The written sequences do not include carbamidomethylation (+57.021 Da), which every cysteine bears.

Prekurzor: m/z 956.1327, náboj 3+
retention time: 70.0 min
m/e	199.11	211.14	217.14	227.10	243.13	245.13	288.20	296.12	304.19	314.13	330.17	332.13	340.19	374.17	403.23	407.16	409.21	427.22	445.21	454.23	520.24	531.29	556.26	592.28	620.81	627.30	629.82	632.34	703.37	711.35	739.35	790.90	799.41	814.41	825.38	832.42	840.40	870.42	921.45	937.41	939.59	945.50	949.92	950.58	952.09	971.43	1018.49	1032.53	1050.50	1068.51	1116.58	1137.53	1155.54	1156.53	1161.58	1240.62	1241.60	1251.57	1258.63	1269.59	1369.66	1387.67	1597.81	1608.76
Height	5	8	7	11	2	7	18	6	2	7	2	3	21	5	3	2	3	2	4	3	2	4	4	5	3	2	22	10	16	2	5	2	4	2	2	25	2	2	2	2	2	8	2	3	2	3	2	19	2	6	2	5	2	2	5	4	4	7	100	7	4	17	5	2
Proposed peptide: LMEAFFTDLSNPLEPESIEATQDLR
Assignment confidence: near certain
Calculated mass: 2865.3742 Da
Matched intensity: 93%
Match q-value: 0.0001
From protein: Slr1240 protein (slr1240, P73497)
Position in protein: 112-136
Species: Synechocystis sp.
Assigned peaks: internal EP-CO 199.11; internal PL 211.14; a(2) 217.14; internal EP 227.10; internal LE 243.13; b(2) 245.13; y(2) 288.20; internal PES-H2O 296.12; internal PES 314.13; internal TDL 330.17; internal MEA 332.13; internal PLE 340.19; b(3) 374.17; y(3) 403.23; internal PESI 427.22; b(4) 445.21; internal NPLE 454.23; y(4) 531.29; internal PESIE 556.26; b(5) 592.28; y(11)-H2O++ 620.81; internal PESIEA 627.30; y(11)++ 629.82; y(5) 632.34; y(6) 703.37; a(6) 711.35; b(6) 739.35; y(14)-NH3++ 790.90; y(14)++ 799.41; y(7)-H2O 814.41; y(7) 832.42; b(7) 840.40; b(8)-H2O 937.41; y(8) 945.50; y(9) 1032.53; b(9)-H2O 1050.50; b(9) 1068.51; b(10)-H2O 1137.53; b(10) 1155.54; y(10) 1161.58; y(11)-H2O 1240.62; y(11)-NH3 1241.60; b(11)-H2O 1251.57; y(11) 1258.63; b(11) 1269.59; y(12)-H2O 1369.66; y(12) 1387.67; y(14) 1597.81; b(14) 1608.76

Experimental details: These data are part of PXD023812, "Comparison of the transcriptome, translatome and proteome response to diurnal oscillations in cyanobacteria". organism=Synechocystis sp. PCC 6803 substr. GT-I. Recorded for this sample: strain: PCC 6803 substrain GT-I; material: cells; medium: BG-11; setting: turbidostat photobioreactor, artificial day-night light regime, 7% CO2. Protease used: trypsin. Instrument: Q Exactive HF, HCD.